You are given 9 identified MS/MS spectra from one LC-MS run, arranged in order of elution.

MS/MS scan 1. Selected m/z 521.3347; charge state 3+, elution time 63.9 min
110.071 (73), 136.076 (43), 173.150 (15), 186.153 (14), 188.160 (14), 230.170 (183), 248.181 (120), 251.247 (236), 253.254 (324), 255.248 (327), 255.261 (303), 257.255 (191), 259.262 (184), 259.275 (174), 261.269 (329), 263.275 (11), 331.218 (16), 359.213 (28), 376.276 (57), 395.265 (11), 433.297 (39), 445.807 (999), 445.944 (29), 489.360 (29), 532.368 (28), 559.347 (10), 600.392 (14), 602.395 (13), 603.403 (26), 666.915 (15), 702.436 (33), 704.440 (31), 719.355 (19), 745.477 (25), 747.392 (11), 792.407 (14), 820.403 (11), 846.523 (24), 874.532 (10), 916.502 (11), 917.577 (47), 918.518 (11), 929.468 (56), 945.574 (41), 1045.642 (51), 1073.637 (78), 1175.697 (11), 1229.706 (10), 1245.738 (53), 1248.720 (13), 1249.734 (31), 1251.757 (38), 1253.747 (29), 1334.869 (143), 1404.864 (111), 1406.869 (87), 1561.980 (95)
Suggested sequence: [TMT6plex]-EK[TMT6plex]TGAQIK[TMT6plex]
P(correct): 0.90
Calculated monoisotopic mass: 1560.9808 Da
Precursor neutral mass: 1560.982 Da
Fragment matches: tag ion = 230.170, a(1) = 331.218, b(1) = 359.213, y(1) = 376.276, y(2) = 489.360, y(3)-17 = 600.392, y(7)^2 = 602.395, y(5) = 745.477, y(6) = 846.523, b(4) = 874.532, a(5) = 917.577, b(5) = 945.574, a(6) = 1045.642, b(6) = 1073.637, precursor = 1561.980

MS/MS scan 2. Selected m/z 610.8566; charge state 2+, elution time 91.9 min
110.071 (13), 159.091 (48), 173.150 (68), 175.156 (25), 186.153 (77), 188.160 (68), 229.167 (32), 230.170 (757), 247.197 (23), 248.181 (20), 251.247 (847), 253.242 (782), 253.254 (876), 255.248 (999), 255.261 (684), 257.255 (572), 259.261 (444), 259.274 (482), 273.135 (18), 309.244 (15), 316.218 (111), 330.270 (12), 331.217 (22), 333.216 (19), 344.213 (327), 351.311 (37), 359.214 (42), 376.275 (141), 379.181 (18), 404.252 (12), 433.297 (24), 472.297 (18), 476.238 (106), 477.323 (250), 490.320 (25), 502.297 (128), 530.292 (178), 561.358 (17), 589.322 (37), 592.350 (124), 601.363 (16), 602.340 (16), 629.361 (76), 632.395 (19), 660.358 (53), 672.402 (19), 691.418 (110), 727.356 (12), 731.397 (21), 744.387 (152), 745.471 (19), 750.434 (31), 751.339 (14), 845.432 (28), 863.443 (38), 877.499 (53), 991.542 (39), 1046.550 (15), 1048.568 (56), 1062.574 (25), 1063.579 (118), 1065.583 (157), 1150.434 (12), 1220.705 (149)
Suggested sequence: [TMT6plex]-MDLAANK[TMT6plex]
P(correct): 0.90
Calculated monoisotopic mass: 1219.7000 Da
Precursor neutral mass: 1219.699 Da
Fragment matches: tag ion = 230.170, a(1) = 333.216, y(1) = 376.275, b(2) = 476.238, y(2) = 490.320, y(3) = 561.358, b(3) = 589.322, precursor-17^2 = 602.340, y(4) = 632.395, b(4) = 660.358, b(5) = 731.397, y(5) = 745.471, b(6) = 845.432, precursor = 1220.705

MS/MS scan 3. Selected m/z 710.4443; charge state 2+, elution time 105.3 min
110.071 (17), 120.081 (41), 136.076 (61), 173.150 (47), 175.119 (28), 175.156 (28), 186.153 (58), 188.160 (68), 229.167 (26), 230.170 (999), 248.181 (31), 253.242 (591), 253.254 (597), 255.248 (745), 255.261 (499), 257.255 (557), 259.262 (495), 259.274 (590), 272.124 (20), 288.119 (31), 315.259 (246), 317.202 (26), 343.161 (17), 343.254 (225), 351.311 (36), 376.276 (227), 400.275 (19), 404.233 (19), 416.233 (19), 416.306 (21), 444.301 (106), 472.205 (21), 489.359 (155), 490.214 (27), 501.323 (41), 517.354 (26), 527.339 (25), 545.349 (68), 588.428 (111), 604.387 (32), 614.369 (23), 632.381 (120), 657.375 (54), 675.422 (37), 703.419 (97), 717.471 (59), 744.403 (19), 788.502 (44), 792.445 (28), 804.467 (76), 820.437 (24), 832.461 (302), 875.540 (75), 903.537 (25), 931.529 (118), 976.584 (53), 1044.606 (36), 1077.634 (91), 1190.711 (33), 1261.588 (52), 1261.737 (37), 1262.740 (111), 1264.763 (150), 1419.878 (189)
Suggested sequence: [TMT6plex]-ITTSAEVLK[TMT6plex]
P(correct): 0.99
Calculated monoisotopic mass: 1418.8750 Da
Precursor neutral mass: 1418.874 Da
Fragment matches: tag ion = 230.170, internal-SAE = 288.119, a(1) = 315.259, b(1) = 343.254, y(1) = 376.276, a(2) = 416.306, b(2) = 444.301, y(2) = 489.359, a(3) = 517.354, b(3)-18 = 527.339, b(3) = 545.349, y(3) = 588.428, a(4) = 604.387, b(4)-18 = 614.369, b(4) = 632.381, a(5) = 675.422, b(5) = 703.419, y(4) = 717.471, y(5) = 788.502, a(6) = 804.467, b(6) = 832.461, y(6) = 875.540, a(7) = 903.537, b(7) = 931.529, y(7) = 976.584, b(8) = 1044.606, y(8) = 1077.634, precursor = 1419.878

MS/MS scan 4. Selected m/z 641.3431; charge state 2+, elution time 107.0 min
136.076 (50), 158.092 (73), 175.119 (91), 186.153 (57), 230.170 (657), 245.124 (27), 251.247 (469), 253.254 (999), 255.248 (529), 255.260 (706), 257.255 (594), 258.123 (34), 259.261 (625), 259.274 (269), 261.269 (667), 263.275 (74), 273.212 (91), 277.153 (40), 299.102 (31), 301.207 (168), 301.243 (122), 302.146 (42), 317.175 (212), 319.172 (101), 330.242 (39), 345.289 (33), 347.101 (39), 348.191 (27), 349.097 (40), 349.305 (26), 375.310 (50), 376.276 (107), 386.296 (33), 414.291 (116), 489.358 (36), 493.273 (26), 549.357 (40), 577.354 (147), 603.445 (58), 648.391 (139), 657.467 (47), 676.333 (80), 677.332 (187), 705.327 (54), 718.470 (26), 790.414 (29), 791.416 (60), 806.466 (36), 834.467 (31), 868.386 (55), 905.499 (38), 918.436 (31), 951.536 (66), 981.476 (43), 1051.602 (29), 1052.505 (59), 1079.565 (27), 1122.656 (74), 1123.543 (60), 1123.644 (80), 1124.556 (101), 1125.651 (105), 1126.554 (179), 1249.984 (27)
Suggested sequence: [TMT6plex]-ALYAWEGSR
P(correct): 0.90
Calculated monoisotopic mass: 1280.6716 Da
Precursor neutral mass: 1280.672 Da
Fragment matches: immonium Y = 136.076, y(1)-17 = 158.092, y(1) = 175.119, tag ion = 230.170, y(2)-17 = 245.124, a(1) = 273.212, b(1) = 301.207, y(3)-17 = 302.146, y(3) = 319.172, a(2) = 386.296, b(2) = 414.291, a(3) = 549.357, b(3) = 577.354, b(4) = 648.391, y(6) = 705.327, b(5) = 834.467, y(7) = 868.386, y(8) = 981.476

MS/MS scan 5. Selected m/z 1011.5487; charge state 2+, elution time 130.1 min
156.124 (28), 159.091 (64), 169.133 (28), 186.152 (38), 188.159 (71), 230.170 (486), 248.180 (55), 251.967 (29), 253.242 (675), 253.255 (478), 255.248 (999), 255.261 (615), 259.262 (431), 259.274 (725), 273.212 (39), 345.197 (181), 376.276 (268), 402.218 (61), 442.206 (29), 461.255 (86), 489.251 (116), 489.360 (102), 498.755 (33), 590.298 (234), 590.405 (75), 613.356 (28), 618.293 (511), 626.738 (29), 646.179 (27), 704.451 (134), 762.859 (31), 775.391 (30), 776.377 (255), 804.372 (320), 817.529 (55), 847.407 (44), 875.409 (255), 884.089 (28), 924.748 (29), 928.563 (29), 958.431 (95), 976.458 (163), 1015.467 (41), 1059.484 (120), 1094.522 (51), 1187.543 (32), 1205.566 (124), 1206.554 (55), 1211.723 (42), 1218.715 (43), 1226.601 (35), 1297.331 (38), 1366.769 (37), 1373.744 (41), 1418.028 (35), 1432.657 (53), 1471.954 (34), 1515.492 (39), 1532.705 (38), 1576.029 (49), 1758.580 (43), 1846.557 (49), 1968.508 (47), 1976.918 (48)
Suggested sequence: [TMT6plex]-DGSEWATTQLNTLK[TMT6plex]
P(correct): 0.99
Calculated monoisotopic mass: 2021.0835 Da
Precursor neutral mass: 2021.083 Da
Fragment matches: immonium W = 159.091, tag ion = 230.170, b(1) = 345.197, y(1) = 376.276, b(2) = 402.218, a(3) = 461.255, b(3) = 489.251, y(2) = 489.360, a(4) = 590.298, y(3) = 590.405, b(4) = 618.293, y(4) = 704.451, a(5) = 776.377, b(5) = 804.372, y(5) = 817.529, b(6) = 875.409, y(6)-17 = 928.563, b(7) = 976.458, b(9)-18 = 1187.543, b(9) = 1205.566, y(9) = 1218.715

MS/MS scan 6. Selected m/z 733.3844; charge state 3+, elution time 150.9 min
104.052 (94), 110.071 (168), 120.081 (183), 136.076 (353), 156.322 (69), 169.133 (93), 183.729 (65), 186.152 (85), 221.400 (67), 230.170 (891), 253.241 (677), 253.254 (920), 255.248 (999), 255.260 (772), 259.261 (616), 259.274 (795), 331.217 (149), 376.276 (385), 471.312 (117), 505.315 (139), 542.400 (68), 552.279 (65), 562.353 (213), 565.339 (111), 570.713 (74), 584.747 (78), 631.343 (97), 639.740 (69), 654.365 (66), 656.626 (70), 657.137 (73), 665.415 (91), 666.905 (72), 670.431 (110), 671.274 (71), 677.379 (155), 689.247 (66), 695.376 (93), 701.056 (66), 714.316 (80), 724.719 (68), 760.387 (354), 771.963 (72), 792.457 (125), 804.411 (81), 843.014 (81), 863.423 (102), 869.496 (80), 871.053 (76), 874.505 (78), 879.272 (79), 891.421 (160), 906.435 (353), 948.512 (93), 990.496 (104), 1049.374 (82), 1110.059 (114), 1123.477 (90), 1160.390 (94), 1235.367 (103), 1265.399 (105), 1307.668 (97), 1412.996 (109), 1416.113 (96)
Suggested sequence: [TMT6plex]-IQC[Carbamidomethyl]EMVTAYPVDWK[TMT6plex]
P(correct): 0.99
Calculated monoisotopic mass: 2197.1317 Da
Precursor neutral mass: 2197.131 Da
Fragment matches: immonium M = 104.052, immonium Y = 136.076, tag ion = 230.170, y(1) = 376.276, b(2) = 471.312, y(2) = 562.353, b(3) = 631.343, y(9)^2 = 654.365, y(3) = 677.379, b(4) = 760.387, b(5) = 891.421, b(6) = 990.496

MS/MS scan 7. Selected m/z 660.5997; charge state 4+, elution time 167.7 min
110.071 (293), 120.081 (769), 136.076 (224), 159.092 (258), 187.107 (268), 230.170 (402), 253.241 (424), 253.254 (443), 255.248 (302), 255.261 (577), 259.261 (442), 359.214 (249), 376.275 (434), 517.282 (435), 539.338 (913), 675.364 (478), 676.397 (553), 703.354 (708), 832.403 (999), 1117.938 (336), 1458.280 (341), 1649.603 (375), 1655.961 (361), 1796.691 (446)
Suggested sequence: [TMT6plex]-ETGWEFISQTDVLDLHYK[TMT6plex]
P(correct): 0.90
Calculated monoisotopic mass: 2638.3685 Da
Precursor neutral mass: 2638.370 Da
Fragment matches: immonium H = 110.071, immonium F = 120.081, immonium Y = 136.076, immonium W = 159.092, tag ion = 230.170, b(1) = 359.214, y(1) = 376.275, b(3) = 517.282, y(2) = 539.338, a(4) = 675.364, y(3) = 676.397, b(4) = 703.354, b(5) = 832.403

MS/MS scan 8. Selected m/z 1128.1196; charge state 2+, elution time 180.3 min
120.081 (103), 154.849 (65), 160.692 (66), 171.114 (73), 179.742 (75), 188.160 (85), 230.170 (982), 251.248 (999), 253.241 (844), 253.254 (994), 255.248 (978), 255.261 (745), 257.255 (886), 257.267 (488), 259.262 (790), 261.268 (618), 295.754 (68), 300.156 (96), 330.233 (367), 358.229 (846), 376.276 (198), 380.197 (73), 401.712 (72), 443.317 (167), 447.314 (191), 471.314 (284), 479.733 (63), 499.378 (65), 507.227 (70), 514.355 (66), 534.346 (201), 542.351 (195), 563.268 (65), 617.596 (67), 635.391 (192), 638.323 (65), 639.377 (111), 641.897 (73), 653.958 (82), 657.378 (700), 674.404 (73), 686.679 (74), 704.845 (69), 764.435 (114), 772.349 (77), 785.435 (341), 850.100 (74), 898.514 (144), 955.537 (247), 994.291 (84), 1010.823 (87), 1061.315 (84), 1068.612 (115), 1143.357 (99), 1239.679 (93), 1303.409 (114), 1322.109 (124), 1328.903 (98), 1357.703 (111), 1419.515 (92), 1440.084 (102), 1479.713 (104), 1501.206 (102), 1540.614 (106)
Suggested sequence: [TMT6plex]-QLADQLGLEFFETSAK[TMT6plex]
P(correct): 0.99
Calculated monoisotopic mass: 2254.2251 Da
Precursor neutral mass: 2254.225 Da
Fragment matches: immonium F = 120.081, tag ion = 230.170, internal-LAD = 300.156, a(1) = 330.233, b(1) = 358.229, y(1) = 376.276, a(2) = 443.317, y(2) = 447.314, b(2) = 471.314, a(3) = 514.355, y(3) = 534.346, b(3) = 542.351, y(4) = 635.391, b(4) = 657.378, y(5) = 764.435, b(5) = 785.435, b(6) = 898.514, b(7) = 955.537, b(8) = 1068.612

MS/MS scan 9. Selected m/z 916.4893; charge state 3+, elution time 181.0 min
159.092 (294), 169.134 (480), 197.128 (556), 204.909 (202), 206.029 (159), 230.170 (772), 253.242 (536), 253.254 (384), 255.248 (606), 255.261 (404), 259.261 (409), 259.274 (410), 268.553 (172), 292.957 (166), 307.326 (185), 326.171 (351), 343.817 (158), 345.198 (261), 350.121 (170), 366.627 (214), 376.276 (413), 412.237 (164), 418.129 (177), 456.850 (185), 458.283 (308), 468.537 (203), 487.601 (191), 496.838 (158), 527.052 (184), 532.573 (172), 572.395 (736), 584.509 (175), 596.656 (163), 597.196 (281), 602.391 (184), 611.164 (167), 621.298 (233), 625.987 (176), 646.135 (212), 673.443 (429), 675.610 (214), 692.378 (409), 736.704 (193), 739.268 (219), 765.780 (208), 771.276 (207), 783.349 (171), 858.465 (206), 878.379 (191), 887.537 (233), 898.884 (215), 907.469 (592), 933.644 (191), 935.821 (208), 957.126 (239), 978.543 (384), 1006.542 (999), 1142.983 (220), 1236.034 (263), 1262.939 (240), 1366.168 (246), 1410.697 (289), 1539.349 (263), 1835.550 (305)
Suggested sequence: [TMT6plex]-DIFSASGVPVEWEDVDVTPVK[TMT6plex]
P(correct): 0.90
Calculated monoisotopic mass: 2746.4471 Da
Precursor neutral mass: 2746.446 Da
Fragment matches: immonium W = 159.092, tag ion = 230.170, internal-PVE = 326.171, b(1) = 345.198, y(1) = 376.276, b(2) = 458.283, y(3) = 572.395, y(4) = 673.443, b(4) = 692.378, y(6) = 887.537, b(7) = 907.469, a(8) = 978.543, b(8) = 1006.542

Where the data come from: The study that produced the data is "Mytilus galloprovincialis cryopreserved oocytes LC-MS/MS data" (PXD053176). Origin (species): Mytilus galloprovincialis. Conditions of this sample: material: oocytes; multiplexed conditions: seawater control, DMSO 1.5 M, ethylene glycol 1.5 M, each cryoprotectant with flash freezing or monitored slow freezing; fraction: 5. Enzymatic digestion was performed using trypsin. MS used: LTQ Orbitrap Elite.